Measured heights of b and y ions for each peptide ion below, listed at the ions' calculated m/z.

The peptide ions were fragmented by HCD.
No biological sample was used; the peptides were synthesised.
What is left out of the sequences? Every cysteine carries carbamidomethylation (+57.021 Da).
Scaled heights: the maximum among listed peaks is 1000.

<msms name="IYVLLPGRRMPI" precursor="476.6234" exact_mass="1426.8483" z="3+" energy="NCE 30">
<MZ>576.358 657.889 526.823 277.155 470.281 413.739 376.223 229.155</MZ>
<RelativeIntensity>1000 610 270 90 70 40 30 10</RelativeIntensity>
<assignment>"y10^2" "y11^2" "y9^2" "b2" "y8^2" "y7^2" "b3" "y2"</assignment>
</msms>

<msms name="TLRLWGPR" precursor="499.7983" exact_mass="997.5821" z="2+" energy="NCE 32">
<MZ>628.357 727.425 515.273 329.193 670.404 175.119 371.240 215.139 824.478 392.732 484.324 449.275 272.172 784.458 412.742</MZ>
<RelativeIntensity>1000 759 699 506 458 422 410 337 241 205 193 181 108 24 12</RelativeIntensity>
<assignment>"y5" "b6" "y4" "y3" "b5" "y1" "b3" "b2" "b7" "y6^2" "b4" "y7^2" "y2" "y6" "b7^2"</assignment>
</msms>

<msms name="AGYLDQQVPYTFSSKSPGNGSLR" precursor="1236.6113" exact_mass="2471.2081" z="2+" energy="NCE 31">
<MZ>1597.797 1236.589 700.374 787.406 776.357 875.426 292.129 799.402 1696.865 648.299 1089.565 520.240 405.213 915.501 1337.681 1500.744 1002.533 175.119 1172.582 432.257 1034.508</MZ>
<RelativeIntensity>1000 670 310 260 190 190 160 140 120 100 100 90 70 60 60 60 50 40 40 30 30</RelativeIntensity>
<assignment>"y15" "b11" "y7" "y8" "b7" "b8" "b3" "y15^2" "y16" "b6" "y11" "b5" "b4" "y9" "y13" "y14" "y10" "y1" "y21^2" "y4" "y19^2"</assignment>
</msms>

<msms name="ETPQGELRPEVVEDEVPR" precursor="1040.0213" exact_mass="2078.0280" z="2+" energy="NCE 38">
<MZ>500.283 272.172 1168.584 371.240 175.119 615.310 719.388 1579.760 975.500 942.489 911.458 1137.553 744.352 924.976 231.098 843.421 1464.733 1708.802</MZ>
<RelativeIntensity>1000 550 460 450 290 220 220 190 170 160 120 120 80 80 40 40 40 20</RelativeIntensity>
<assignment>"y4" "y2" "y10" "y3" "y1" "y5" "y12^2" "b14" "y17^2" "y8" "b8" "b10" "y6" "y16^2" "b2" "y7" "b13" "b15"</assignment>
</msms>

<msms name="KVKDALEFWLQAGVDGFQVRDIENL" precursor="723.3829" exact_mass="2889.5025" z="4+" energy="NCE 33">
<MZ>132.102 246.145 679.877 559.306 615.848 931.525 715.396 743.906 784.456 1117.604 759.400 1230.688 793.440 858.468 542.330 655.414 879.465 228.171 986.527 850.954 466.266 356.266 375.187 471.293 477.266 1017.028 1190.616 1305.643 496.273 801.753 952.999 1358.747 380.203 453.587</MZ>
<RelativeIntensity>1000 750 596 519 519 481 385 365 365 327 250 231 211 211 192 192 192 173 154 115 96 77 77 77 77 77 77 77 58 58 58 58 38 38</RelativeIntensity>
<assignment>"y1" "y2" "b11^2" "b9^2" "b10^2" "b8" "b12^2" "b13^2" "b7" "b9" "y6" "b10" "b14^2" "y7" "b5" "b6" "b16^2" "b2" "y8" "b15^2" "b8^2" "b3" "y3" "b4" "b12^3" "b18^2" "y10" "y11" "b13^3" "b21^3" "b17^2" "b11" "y6^2" "b11^3"</assignment>
</msms>

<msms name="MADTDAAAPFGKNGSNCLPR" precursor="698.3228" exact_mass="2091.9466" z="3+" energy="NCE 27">
<MZ>673.835 945.942 709.354 981.460 780.391 837.904 888.428 744.872 203.085 318.112 1346.663 917.426 803.383 419.159 534.186 551.775 272.172 605.224 625.309 676.261 1102.542 747.298 523.264 659.329 746.361 175.119 545.286 1045.521 1249.611 1417.700 385.256</MZ>
<RelativeIntensity>1000 740 470 460 400 360 340 320 280 190 180 130 90 70 70 70 60 50 50 50 50 40 30 30 30 20 20 20 20 20 10</RelativeIntensity>
<assignment>"y12^2" "y18^2" "y13^2" "y19^2" "y15^2" "y16^2" "y17^2" "y14^2" "b2" "b3" "y12" "y8" "y7" "b4" "b5" "y10^2" "y2" "b6" "y11^2" "b7" "y10" "b8" "y9^2" "y5" "y6" "y1" "y4" "y9" "y11" "y13" "y3"</assignment>
</msms>

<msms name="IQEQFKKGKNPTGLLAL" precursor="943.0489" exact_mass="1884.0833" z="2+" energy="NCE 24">
<MZ>877.502 841.983 785.441 684.429 822.478 983.588 1111.683 1201.669 886.507 242.150 728.899 902.509 1087.626 646.320 757.956 371.193 499.251 798.472 1239.778 1386.847 700.388 774.414 959.531 1643.948</MZ>
<RelativeIntensity>1000 870 440 130 110 100 100 100 90 80 80 80 60 50 50 40 40 40 40 40 30 20 20 20</RelativeIntensity>
<assignment>"b16^2" "b15^2" "b14^2" "y7" "y15^2" "y10" "y11" "b10" "y16^2" "b2" "b13^2" "b7" "b9" "b5" "y14^2" "b3" "b4" "y8" "y12" "y13" "b12^2" "b6" "b8" "y15"</assignment>
</msms>

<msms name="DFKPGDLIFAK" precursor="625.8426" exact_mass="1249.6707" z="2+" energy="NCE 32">
<MZ>860.488 494.795 365.218 147.113 218.150 430.747 591.386 763.435 478.302 568.329 988.583 886.467 263.103 773.383 1033.535 391.198 488.250 660.299 706.413</MZ>
<RelativeIntensity>1000 190 160 90 90 70 60 60 50 50 50 40 30 30 30 20 10 10 10</RelativeIntensity>
<assignment>"y8" "y9^2" "y3" "y1" "y2" "y8^2" "y5" "y7" "y4" "y10^2" "y9" "b8" "b2" "b7" "b9" "b3" "b4" "b6" "y6"</assignment>
</msms>